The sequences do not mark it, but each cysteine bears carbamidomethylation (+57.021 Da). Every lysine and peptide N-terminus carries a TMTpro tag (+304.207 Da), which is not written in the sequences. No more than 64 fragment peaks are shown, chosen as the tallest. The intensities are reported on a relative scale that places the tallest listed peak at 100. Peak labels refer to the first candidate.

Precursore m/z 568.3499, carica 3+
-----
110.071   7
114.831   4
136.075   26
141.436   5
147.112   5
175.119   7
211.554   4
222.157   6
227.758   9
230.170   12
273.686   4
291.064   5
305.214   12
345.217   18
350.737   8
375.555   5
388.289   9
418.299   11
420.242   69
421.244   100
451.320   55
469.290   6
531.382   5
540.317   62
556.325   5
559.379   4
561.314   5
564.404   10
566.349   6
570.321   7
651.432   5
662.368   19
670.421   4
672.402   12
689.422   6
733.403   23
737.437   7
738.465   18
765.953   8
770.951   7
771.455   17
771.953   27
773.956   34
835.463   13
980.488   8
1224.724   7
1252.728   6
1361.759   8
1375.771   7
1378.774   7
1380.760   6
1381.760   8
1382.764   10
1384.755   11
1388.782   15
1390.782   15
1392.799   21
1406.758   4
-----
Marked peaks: 451.320 [y1], 564.404 [y2], 651.432 [y3], 738.465 [y4], 418.299 [b1], 689.422 [b3], 345.217 [b3++], 570.321 [b7++], 1252.728 [b8], 556.325 [y7-H2O++], 672.402 [b3-NH3], 835.463 [b4-NH3], 561.314 [b7-H2O++], 1224.724 [a8], 136.075 [immonium Y], 305.214 [intact tag]
Top candidate: LRDYISSLK - 99%
Calculated monoisotopic mass: 1702.0275 Da | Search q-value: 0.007 | Protein: Ras-specific guanine nucleotide-releasing factor RalGPS2 (RALGPS2, Q86X27) | Organism: Homo sapiens | Precursor neutral mass: 1702.028 Da | Order taken from the database: R2-D3, Y4-I5

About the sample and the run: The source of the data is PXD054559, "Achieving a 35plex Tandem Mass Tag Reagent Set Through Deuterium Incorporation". The sample under study is from Homo sapiens. Sample details: material: cells. The enzyme used for digestion was trypsin. Fragmentation by HCD.